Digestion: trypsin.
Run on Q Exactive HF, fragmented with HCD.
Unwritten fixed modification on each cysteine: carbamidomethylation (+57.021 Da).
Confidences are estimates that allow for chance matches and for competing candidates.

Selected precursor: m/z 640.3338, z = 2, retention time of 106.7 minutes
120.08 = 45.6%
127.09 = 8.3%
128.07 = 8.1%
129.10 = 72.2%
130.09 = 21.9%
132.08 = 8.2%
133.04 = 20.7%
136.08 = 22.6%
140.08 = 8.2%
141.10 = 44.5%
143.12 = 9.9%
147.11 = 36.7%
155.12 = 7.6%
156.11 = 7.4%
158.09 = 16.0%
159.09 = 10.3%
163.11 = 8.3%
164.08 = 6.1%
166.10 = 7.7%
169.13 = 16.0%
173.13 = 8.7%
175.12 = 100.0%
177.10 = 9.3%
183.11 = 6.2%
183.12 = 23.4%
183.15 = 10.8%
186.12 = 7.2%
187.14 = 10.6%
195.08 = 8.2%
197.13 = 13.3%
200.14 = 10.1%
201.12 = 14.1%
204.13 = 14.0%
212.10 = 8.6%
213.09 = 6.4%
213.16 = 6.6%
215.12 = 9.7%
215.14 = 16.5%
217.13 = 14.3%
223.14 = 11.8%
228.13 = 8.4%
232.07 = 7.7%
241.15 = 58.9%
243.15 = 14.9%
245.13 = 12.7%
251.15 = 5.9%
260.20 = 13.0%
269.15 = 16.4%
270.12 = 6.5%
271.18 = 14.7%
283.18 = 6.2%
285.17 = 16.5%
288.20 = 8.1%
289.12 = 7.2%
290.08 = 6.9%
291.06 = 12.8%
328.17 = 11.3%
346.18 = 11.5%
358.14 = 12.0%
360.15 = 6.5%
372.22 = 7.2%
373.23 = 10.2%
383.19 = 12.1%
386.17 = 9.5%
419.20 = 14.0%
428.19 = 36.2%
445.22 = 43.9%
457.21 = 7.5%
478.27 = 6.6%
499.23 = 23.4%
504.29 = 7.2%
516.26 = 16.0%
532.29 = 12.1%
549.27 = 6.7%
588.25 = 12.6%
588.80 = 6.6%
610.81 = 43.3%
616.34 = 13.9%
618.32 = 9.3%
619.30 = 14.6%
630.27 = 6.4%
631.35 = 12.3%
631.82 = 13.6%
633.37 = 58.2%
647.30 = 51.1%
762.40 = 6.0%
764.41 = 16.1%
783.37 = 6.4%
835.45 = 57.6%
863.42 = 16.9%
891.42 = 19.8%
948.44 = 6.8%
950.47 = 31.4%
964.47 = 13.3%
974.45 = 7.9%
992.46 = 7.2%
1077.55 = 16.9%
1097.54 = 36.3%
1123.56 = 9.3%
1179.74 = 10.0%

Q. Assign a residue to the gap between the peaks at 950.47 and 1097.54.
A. A difference of 147.07 is observed; it matches phenylalanine (F), residue mass 147.07.

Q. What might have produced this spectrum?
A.
  [Delta:H(2)C(2)]-RFDAMPFTLR, probability 0.90

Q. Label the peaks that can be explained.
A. 120.08 = imm(F) | 158.09 = y1-NH3 | 175.12 = y1 | 183.12 = b1 | 271.18 = y2-NH3 | 288.20 = y2 | 328.17 = int(PFT-H2O) | 346.18 = int(PFT) | 372.22 = y3-NH3 | 428.19 = b3-NH3 | 445.22 = b3 | 499.23 = b4-NH3 | 516.26 = b4 | 616.34 = y5-NH3 | 619.30 = a5 | 630.27 = b5-NH3 | 631.82 = prec-NH3²⁺ | 633.37 = y5 | 647.30 = b5 | 764.41 = y6 | 835.45 = y7 | 863.42 = a7 | 891.42 = b7 | 950.47 = y8 | 964.47 = a8 | 974.45 = b8-H2O | 992.46 = b8 | 1097.54 = y9